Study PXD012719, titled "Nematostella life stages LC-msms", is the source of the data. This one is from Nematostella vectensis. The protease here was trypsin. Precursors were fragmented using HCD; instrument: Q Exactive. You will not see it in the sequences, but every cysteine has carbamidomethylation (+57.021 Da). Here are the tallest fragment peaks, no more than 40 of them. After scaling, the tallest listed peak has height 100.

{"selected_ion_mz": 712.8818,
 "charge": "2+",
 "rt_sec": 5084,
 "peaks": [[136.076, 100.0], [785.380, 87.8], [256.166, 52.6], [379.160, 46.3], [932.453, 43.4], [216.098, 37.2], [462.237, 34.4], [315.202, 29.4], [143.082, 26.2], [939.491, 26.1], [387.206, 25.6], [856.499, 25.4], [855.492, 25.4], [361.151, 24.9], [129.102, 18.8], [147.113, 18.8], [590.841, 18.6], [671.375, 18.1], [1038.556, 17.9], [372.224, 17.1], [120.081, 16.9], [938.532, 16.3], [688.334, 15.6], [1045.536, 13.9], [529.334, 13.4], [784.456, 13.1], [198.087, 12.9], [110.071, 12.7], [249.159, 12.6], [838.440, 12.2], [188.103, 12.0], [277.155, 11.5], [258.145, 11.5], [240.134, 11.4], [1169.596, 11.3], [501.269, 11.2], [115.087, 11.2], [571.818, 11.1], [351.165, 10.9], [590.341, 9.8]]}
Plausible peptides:
  (carb)-VIMVTGDHPITAK, medium, 80%
  something else, very low, 20%
Precursor neutral mass: 1423.749 Da
Fragment assignments: 147.113: y1 | 529.334: y5 | 838.440: y8 | 939.491: y9 | 1038.556: y10 | 1169.596: y11 | 143.082: b1 | 256.166: b2 | 387.206: b3 | 129.102: y1-18 | 115.087: a1 | 240.134: internal VTG-18 | 258.145: internal VTG | 110.071: immonium H